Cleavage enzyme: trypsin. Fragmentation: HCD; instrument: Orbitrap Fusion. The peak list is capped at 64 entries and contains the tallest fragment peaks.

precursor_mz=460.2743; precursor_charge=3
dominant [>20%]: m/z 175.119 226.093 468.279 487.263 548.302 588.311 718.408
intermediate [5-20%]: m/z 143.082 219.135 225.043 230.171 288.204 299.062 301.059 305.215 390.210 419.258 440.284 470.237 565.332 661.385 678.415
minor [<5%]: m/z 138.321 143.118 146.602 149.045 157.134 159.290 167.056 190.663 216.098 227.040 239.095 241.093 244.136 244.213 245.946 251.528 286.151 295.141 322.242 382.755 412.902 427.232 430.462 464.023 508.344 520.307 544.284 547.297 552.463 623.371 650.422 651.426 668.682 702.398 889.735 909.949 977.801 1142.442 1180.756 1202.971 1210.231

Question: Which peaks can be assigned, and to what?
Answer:
y1 175.119
y3 390.210
y4 487.263
y4++ 244.136
y5 588.311
b1 468.279
b2 565.332
b3 678.415
y2-NH3 286.151
y4-NH3 470.237
a1 440.284
a3 650.422
int(SQ) 216.098
cleaved tag 305.215

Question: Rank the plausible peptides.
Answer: (tmtpro)-YPIITPSQR
Confidence in the match: firm, 99%

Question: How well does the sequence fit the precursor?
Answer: From the calculated m/z, 460.2720, an error of +5.1 ppm follows.

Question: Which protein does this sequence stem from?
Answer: Brevican core protein (Bcan, P55068), residues 312 to 320.

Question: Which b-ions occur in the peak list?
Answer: b1, b2 and b3.